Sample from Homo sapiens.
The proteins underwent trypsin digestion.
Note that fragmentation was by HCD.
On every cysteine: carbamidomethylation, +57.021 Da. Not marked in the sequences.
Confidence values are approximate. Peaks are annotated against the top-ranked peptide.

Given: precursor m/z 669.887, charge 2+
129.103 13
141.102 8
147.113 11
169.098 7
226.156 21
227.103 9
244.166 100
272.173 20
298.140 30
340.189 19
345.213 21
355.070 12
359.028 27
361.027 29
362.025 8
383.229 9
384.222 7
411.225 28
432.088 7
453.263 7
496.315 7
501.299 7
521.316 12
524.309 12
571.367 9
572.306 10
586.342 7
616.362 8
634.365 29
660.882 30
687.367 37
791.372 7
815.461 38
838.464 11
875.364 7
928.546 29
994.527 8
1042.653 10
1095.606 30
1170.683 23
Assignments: 147.113 (y1 +K); 244.166 (y2 +P); 345.213 (y3 +T); 501.299 (y5 +GV); 687.367 (y7 +GE); 815.461 (y8 +K); 928.546 (y9 +L); 521.316 (y10++ +L); 1170.683 (y11 +E); 634.365 (y12++ +P); 169.098 (b2 +AP); 298.140 (b3 +E); 411.225 (b4 +L); 524.309 (b5 +L); 838.464 (b8 +KGE); 1095.606 (b11 +GVT); 129.103 (y1-H2O); 226.156 (y2-H2O); 141.102 (a2); 383.229 (a4); 496.315 (a5); 660.882 (p-H2O++); 227.103 (internal PE); 340.189 (internal PEL)
ID: APELLKGEGVTPK [secure]
Modified residues: none; Molecular formula: C60H103N15O19; Explained intensity: 75%; Order not fixed by the main ion series: G7-E8, G9-V10